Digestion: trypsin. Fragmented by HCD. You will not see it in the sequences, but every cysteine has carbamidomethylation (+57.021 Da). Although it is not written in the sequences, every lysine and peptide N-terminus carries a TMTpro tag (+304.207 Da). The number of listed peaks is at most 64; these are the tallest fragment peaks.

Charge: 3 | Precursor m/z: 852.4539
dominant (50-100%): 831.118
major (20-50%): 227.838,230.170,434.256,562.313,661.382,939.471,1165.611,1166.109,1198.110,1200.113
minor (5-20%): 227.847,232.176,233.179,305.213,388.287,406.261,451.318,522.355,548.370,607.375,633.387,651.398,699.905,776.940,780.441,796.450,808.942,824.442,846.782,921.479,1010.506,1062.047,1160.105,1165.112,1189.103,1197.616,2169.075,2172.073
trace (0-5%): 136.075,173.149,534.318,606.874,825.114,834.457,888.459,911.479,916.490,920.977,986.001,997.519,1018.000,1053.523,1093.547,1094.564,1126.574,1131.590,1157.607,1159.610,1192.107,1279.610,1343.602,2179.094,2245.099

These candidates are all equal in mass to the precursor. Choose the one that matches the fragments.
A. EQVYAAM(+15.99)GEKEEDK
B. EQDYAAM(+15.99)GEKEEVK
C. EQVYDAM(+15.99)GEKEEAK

Best fit: C

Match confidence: 0.99
Explained peaks: 831.12 (precursor-CH4SO^3+), 939.47 (b5), 562.31 (b2), 661.38 (b3), 434.26 (b1), 451.32 (y1), 522.36 (y2), 305.21 (cleaved tag), 651.40 (y3), 846.78 (precursor-NH3^3+), 824.44 (b4), 1010.51 (b6), 633.39 (a3), 780.44 (y4), 776.94 (y9-CH4SO^2+), 808.94 (y9^2+), 699.91 (y7^2+), 796.45 (a4), 406.26 (a1), 606.87 (y5^2+), 888.46 (b10^2+), 911.48 (a5), 1279.61 (b9-CH4SO), 136.08 (Imm-Y), 997.52 (y12^2+), 1093.55 (b7-CH4SO), 534.32 (a2), 1343.60 (b9)